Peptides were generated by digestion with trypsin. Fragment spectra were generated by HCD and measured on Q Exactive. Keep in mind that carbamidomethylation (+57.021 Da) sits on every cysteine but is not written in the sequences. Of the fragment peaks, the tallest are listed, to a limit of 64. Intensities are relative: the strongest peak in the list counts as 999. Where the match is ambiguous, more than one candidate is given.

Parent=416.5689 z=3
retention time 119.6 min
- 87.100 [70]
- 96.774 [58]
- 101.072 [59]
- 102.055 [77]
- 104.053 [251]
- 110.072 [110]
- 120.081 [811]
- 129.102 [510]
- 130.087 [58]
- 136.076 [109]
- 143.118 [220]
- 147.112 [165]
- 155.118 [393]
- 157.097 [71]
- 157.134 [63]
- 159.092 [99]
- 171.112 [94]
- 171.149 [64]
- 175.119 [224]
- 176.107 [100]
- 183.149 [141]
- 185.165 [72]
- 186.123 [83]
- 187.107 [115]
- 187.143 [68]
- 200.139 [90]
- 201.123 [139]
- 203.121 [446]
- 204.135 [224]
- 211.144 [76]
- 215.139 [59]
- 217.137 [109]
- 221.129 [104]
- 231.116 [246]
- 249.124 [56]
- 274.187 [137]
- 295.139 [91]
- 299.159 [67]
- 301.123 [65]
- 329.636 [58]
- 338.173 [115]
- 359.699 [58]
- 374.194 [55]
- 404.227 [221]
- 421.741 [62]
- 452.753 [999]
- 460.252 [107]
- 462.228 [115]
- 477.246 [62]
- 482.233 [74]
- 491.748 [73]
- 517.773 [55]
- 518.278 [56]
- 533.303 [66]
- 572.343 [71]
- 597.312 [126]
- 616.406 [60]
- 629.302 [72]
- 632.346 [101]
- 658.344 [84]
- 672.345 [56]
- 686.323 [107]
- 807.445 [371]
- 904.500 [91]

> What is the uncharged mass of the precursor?
1246.685 Da; that is (m/z − 1.00728) times 3.

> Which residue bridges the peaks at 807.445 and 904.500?
The residue matching the gap of 97.055 is proline (P), residue mass 97.053.

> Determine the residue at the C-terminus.
R, arginine.

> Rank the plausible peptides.
VMLPPLHGEVR - 99%

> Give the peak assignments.
y8++	452.753
a2	203.121
y7	807.445
imm M	104.053
b2	231.116
y1	175.119
y7++	404.227
y2	274.187
y5	597.312
imm H	110.072
y4	460.252
y8	904.500
imm E	102.055
y5++	299.159

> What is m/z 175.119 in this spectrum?
It is y1 at m/z 175.119: the last residue (R), charge 1+.

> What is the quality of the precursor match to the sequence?
Calculated m/z: 416.5691; error: -0.6 ppm.

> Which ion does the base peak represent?
m/z 452.753 is assigned as y8++, that is, the last 8 residues (PPLHGEVR), charge 2+.

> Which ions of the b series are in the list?
b2.